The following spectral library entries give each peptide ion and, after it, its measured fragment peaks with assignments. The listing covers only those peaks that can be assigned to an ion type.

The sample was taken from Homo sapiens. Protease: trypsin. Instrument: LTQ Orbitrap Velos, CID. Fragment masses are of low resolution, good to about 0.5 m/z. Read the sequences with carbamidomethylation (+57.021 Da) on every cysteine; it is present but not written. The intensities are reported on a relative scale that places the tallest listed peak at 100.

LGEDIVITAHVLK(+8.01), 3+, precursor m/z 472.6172
888.51   8 (y8)
790.50   5 (y7+i)
789.44   17 (y7)
677.33   6 (y6+i)
676.38   18 (y6)
651.97   100 (y12²⁺)
627.32   5 (b6)
623.43   34 (y11²⁺)
576.19   15 (y5+i)
575.22   64 (y5)
558.93   16 (y10²⁺)
528.24   7 (b5)
504.28   5 (y4)
415.23   5 (b4)
395.53   9 (y7²⁺)
338.64   4 (y6²⁺)
171.09   4 (b2)
Confidence: 0.99

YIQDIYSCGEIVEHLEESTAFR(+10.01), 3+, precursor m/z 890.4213
1327.58   3 (y11)
1228.52   5 (y10)
1197.07   17 (y20²⁺)
1188.49   17 (y20-NH3²⁺ or y20-H2O²⁺)
1133.14   25 (y19²⁺)
1099.57   4 (y9)
1075.65   11 (y18²⁺)
1019.05   100 (y17²⁺)
962.48   6 (y8)
937.57   47 (y16²⁺)
894.04   3 (y15²⁺)
850.42   2 (y7+i)
849.33   6 (y7)
813.86   7 (y14²⁺)
633.27   4 (b5)
591.29   4 (y5)
521.06   2 (b4+i)
520.12   6 (b4)
Confidence: 0.99